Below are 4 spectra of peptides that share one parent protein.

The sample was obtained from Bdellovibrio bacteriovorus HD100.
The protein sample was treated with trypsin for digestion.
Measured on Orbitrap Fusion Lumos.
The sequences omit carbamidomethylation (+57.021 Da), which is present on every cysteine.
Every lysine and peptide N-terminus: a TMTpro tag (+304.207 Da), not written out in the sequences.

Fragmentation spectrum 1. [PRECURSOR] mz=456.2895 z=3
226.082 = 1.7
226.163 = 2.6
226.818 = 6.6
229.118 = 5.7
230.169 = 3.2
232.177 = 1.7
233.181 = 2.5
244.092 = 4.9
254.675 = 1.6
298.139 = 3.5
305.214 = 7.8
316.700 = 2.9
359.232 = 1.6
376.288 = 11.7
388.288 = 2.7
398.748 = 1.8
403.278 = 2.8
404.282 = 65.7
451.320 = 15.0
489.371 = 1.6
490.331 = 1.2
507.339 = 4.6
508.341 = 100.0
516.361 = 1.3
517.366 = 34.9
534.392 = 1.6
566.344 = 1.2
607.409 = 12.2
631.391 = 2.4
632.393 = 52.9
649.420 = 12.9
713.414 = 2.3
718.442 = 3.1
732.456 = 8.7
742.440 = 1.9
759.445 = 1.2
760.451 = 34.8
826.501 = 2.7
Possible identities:
1) VIDQVGK	0.98
Ion assignments:
226.082 = 1.7 (?)
226.163 = 2.6 (y1++)
226.818 = 6.6 (?)
229.118 = 5.7 (int ID)
230.169 = 3.2 (?)
232.177 = 1.7 (?)
233.181 = 2.5 (?)
244.092 = 4.9 (int DQ)
254.675 = 1.6 (y2++)
298.139 = 3.5 (?)
305.214 = 7.8 (tag ion)
316.700 = 2.9 (?)
359.232 = 1.6 (?)
376.288 = 11.7 (a1)
388.288 = 2.7 (?)
398.748 = 1.8 (?)
403.278 = 2.8 (?)
404.282 = 65.7 (b1)
451.320 = 15.0 (y1)
489.371 = 1.6 (a2)
490.331 = 1.2 (y2-H2O)
507.339 = 4.6 (?)
508.341 = 100.0 (y2)
516.361 = 1.3 (?)
517.366 = 34.9 (b2)
534.392 = 1.6 (?)
566.344 = 1.2 (?)
607.409 = 12.2 (y3)
631.391 = 2.4 (?)
632.393 = 52.9 (b3)
649.420 = 12.9 (?)
713.414 = 2.3 (?)
718.442 = 3.1 (y4-NH3)
732.456 = 8.7 (a4)
742.440 = 1.9 (b4-H2O)
759.445 = 1.2 (?)
760.451 = 34.8 (b4)
826.501 = 2.7 (?)

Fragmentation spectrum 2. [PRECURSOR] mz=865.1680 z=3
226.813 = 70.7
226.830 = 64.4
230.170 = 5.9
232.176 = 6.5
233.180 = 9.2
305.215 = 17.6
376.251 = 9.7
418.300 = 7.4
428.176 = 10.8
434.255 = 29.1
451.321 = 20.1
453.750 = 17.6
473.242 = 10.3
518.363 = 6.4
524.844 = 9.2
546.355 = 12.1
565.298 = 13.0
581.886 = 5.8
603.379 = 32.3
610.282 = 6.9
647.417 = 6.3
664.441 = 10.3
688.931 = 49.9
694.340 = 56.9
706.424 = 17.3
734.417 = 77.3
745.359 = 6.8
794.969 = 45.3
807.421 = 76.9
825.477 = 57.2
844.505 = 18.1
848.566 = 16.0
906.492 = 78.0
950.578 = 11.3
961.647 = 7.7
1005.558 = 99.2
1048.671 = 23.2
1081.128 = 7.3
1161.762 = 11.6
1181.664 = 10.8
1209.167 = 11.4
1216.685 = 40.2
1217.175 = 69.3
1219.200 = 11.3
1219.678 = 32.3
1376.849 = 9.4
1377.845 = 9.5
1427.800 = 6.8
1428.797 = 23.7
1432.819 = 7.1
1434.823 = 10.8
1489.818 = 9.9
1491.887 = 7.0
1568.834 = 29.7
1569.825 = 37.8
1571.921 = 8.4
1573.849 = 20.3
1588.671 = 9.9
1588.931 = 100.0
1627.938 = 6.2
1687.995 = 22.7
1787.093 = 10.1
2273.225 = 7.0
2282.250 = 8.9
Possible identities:
1) EMEIVVPDSQLSLAIGKR	0.99
Ion assignments:
226.813 = 70.7 (?)
226.830 = 64.4 (?)
230.170 = 5.9 (?)
232.176 = 6.5 (?)
233.180 = 9.2 (?)
305.215 = 17.6 (tag ion)
376.251 = 9.7 (?)
418.300 = 7.4 (?)
428.176 = 10.8 (int PDSQ)
434.255 = 29.1 (b1)
451.321 = 20.1 (?)
453.750 = 17.6 (?)
473.242 = 10.3 (int MEIV)
518.363 = 6.4 (?)
524.844 = 9.2 (y7++)
546.355 = 12.1 (?)
565.298 = 13.0 (b2)
581.886 = 5.8 (?)
603.379 = 32.3 (?)
610.282 = 6.9 (?)
647.417 = 6.3 (y3-NH3)
664.441 = 10.3 (y3)
688.931 = 49.9 (y10++)
694.340 = 56.9 (b3)
706.424 = 17.3 (?)
734.417 = 77.3 (?)
745.359 = 6.8 (?)
794.969 = 45.3 (y12++)
807.421 = 76.9 (b4)
825.477 = 57.2 (?)
844.505 = 18.1 (y13++)
848.566 = 16.0 (y5)
906.492 = 78.0 (b5)
950.578 = 11.3 (y15++)
961.647 = 7.7 (y6)
1005.558 = 99.2 (b6)
1048.671 = 23.2 (y7)
1081.128 = 7.3 (?)
1161.762 = 11.6 (y8)
1181.664 = 10.8 (?)
1209.167 = 11.4 (?)
1216.685 = 40.2 (?)
1217.175 = 69.3 (?)
1219.200 = 11.3 (?)
1219.678 = 32.3 (?)
1376.849 = 9.4 (y10)
1377.845 = 9.5 (y10 isotope)
1427.800 = 6.8 (?)
1428.797 = 23.7 (?)
1432.819 = 7.1 (?)
1434.823 = 10.8 (?)
1489.818 = 9.9 (?)
1491.887 = 7.0 (y11)
1568.834 = 29.7 (?)
1569.825 = 37.8 (?)
1571.921 = 8.4 (y12-NH3)
1573.849 = 20.3 (?)
1588.671 = 9.9 (?)
1588.931 = 100.0 (y12)
1627.938 = 6.2 (?)
1687.995 = 22.7 (y13)
1787.093 = 10.1 (?)
2273.225 = 7.0 (?)
2282.250 = 8.9 (?)

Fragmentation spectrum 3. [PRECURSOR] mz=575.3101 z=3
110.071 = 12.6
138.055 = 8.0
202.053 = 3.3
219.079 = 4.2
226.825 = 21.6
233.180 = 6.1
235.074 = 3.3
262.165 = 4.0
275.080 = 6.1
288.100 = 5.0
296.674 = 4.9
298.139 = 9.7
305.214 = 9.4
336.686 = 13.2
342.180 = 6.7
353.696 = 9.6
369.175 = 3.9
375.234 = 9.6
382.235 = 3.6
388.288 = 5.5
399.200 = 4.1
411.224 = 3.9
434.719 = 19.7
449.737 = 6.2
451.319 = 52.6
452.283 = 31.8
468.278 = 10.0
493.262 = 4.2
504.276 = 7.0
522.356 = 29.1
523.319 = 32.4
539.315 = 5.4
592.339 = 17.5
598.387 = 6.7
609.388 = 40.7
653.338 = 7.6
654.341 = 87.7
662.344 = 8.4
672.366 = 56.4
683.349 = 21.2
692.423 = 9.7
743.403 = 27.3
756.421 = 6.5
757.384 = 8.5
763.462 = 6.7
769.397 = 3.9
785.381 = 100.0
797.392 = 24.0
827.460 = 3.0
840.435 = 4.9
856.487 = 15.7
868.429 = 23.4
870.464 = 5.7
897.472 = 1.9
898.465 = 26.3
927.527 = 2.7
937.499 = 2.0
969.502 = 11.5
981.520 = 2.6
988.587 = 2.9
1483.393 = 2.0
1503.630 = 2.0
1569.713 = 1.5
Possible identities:
1) FACNALAPAEISR	0.99
Ion assignments:
110.071 = 12.6 (?)
138.055 = 8.0 (?)
202.053 = 3.3 (?)
219.079 = 4.2 (?)
226.825 = 21.6 (?)
233.180 = 6.1 (?)
235.074 = 3.3 (?)
262.165 = 4.0 (?)
275.080 = 6.1 (?)
288.100 = 5.0 (?)
296.674 = 4.9 (?)
298.139 = 9.7 (int PAE)
305.214 = 9.4 (tag ion)
336.686 = 13.2 (y6++)
342.180 = 6.7 (?)
353.696 = 9.6 (?)
369.175 = 3.9 (int APAE)
375.234 = 9.6 (y3)
382.235 = 3.6 (?)
388.288 = 5.5 (?)
399.200 = 4.1 (?)
411.224 = 3.9 (int PAEI)
434.719 = 19.7 (?)
449.737 = 6.2 (?)
451.319 = 52.6 (?)
452.283 = 31.8 (b1)
468.278 = 10.0 (?)
493.262 = 4.2 (?)
504.276 = 7.0 (y4)
522.356 = 29.1 (?)
523.319 = 32.4 (b2)
539.315 = 5.4 (?)
592.339 = 17.5 (?)
598.387 = 6.7 (?)
609.388 = 40.7 (?)
653.338 = 7.6 (?)
654.341 = 87.7 (?)
662.344 = 8.4 (?)
672.366 = 56.4 (y6)
683.349 = 21.2 (b3)
692.423 = 9.7 (?)
743.403 = 27.3 (y7)
756.421 = 6.5 (?)
757.384 = 8.5 (?)
763.462 = 6.7 (?)
769.397 = 3.9 (a4)
785.381 = 100.0 (?)
797.392 = 24.0 (b4)
827.460 = 3.0 (?)
840.435 = 4.9 (a5)
856.487 = 15.7 (y8)
868.429 = 23.4 (b5)
870.464 = 5.7 (?)
897.472 = 1.9 (?)
898.465 = 26.3 (?)
927.527 = 2.7 (y9)
937.499 = 2.0 (?)
969.502 = 11.5 (?)
981.520 = 2.6 (b6)
988.587 = 2.9 (?)
1483.393 = 2.0 (?)
1503.630 = 2.0 (?)
1569.713 = 1.5 (?)

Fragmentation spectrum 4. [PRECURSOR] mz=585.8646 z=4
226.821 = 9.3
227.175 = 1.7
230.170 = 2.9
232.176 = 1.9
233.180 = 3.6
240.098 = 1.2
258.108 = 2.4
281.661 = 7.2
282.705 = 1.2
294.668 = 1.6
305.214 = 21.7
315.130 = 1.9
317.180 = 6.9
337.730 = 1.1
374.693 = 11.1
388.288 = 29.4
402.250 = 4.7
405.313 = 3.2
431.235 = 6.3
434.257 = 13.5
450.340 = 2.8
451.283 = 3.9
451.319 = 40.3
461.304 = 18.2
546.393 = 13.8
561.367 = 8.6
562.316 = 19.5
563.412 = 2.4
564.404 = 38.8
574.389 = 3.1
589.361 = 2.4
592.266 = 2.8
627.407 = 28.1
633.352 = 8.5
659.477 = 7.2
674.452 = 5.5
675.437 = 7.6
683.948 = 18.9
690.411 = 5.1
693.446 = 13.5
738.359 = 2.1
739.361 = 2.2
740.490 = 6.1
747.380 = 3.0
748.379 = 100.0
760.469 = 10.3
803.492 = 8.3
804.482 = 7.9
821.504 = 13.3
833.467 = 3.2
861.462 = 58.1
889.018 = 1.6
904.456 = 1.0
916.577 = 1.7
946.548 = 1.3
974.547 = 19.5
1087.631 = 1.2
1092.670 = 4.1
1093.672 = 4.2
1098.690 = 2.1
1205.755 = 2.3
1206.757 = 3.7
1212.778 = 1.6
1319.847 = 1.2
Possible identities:
1) EQADLLLKQELK	0.99
Ion assignments:
226.821 = 9.3 (?)
227.175 = 1.7 (int LL)
230.170 = 2.9 (?)
232.176 = 1.9 (?)
233.180 = 3.6 (?)
240.098 = 1.2 (int QE-H2O)
258.108 = 2.4 (int QE)
281.661 = 7.2 (?)
282.705 = 1.2 (y2++)
294.668 = 1.6 (?)
305.214 = 21.7 (tag ion)
315.130 = 1.9 (int QAD)
317.180 = 6.9 (?)
337.730 = 1.1 (?)
374.693 = 11.1 (?)
388.288 = 29.4 (?)
402.250 = 4.7 (y4-H2O++)
405.313 = 3.2 (?)
431.235 = 6.3 (?)
434.257 = 13.5 (b1)
450.340 = 2.8 (?)
451.283 = 3.9 (?)
451.319 = 40.3 (y1)
461.304 = 18.2 (?)
546.393 = 13.8 (y2-H2O)
561.367 = 8.6 (int KQ)
562.316 = 19.5 (b2)
563.412 = 2.4 (?)
564.404 = 38.8 (y2)
574.389 = 3.1 (?)
589.361 = 2.4 (?)
592.266 = 2.8 (?)
627.407 = 28.1 (y5++)
633.352 = 8.5 (b3)
659.477 = 7.2 (int LLK)
674.452 = 5.5 (int LKQ)
675.437 = 7.6 (y3-H2O)
683.948 = 18.9 (y6++)
690.411 = 5.1 (int KQE)
693.446 = 13.5 (y3)
738.359 = 2.1 (?)
739.361 = 2.2 (?)
740.490 = 6.1 (y7++)
747.380 = 3.0 (?)
748.379 = 100.0 (b4)
760.469 = 10.3 (b8++)
803.492 = 8.3 (y4-H2O)
804.482 = 7.9 (y4-NH3)
821.504 = 13.3 (y4)
833.467 = 3.2 (a5)
861.462 = 58.1 (b5)
889.018 = 1.6 (b10++)
904.456 = 1.0 (?)
916.577 = 1.7 (?)
946.548 = 1.3 (a6)
974.547 = 19.5 (b6)
1087.631 = 1.2 (b7)
1092.670 = 4.1 (?)
1093.672 = 4.2 (?)
1098.690 = 2.1 (?)
1205.755 = 2.3 (?)
1206.757 = 3.7 (?)
1212.778 = 1.6 (?)
1319.847 = 1.2 (?)

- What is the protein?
  Transcription termination/antitermination protein NusA (nusA, Q6MMS7).

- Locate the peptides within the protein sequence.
  VIDQVGK (12-18), FACNALAPAEISR (288-300), EMEIVVPDSQLSLAIGKR (309-326), EQADLLLKQELK (444-455).

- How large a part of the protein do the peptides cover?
  50 of 462 amino acid residues (11%).